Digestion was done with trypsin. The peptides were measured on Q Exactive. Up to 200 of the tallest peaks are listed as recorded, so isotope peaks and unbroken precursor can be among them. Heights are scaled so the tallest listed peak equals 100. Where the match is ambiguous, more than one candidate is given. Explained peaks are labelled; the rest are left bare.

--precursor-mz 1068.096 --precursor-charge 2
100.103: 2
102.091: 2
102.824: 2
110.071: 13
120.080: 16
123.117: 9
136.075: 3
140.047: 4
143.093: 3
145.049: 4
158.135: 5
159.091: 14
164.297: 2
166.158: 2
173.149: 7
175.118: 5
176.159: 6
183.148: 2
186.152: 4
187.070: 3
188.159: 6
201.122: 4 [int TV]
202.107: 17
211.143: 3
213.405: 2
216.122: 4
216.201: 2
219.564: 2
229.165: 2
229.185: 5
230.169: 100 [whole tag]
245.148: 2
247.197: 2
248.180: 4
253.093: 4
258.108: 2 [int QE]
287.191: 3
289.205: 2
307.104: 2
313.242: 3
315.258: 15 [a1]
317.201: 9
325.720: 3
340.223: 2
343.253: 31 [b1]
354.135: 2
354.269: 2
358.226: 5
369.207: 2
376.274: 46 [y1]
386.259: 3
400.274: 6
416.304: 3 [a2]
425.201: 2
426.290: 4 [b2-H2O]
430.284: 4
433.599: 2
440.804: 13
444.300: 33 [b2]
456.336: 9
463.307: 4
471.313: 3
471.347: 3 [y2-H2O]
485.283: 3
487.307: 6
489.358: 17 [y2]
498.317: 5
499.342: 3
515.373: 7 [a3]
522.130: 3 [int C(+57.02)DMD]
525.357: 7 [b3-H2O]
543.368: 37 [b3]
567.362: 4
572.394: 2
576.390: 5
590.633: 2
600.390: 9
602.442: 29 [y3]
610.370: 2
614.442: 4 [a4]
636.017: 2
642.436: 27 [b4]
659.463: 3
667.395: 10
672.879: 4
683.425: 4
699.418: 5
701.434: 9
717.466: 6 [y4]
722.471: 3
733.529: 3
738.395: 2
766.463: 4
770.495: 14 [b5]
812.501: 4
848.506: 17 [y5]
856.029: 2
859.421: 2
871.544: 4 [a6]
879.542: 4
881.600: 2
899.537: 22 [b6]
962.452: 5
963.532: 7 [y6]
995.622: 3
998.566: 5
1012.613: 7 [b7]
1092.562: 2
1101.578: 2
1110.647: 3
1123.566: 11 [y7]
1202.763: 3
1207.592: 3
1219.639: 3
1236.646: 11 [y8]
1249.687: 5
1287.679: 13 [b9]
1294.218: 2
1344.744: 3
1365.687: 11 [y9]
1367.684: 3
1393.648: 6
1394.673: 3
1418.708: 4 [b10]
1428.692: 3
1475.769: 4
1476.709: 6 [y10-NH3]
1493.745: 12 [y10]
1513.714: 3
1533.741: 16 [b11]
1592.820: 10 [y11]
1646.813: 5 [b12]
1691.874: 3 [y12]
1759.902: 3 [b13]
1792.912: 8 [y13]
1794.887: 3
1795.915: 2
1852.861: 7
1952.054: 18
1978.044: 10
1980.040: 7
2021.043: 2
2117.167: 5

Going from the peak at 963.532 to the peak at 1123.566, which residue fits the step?
The interval measures 160.034 and matches cysteine (C) with carbamidomethylation, residue mass 160.031.

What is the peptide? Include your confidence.
(+229.16)-LTVVQELC(+57.02)DMDLLK(+229.16)
Confidence in the match: very strong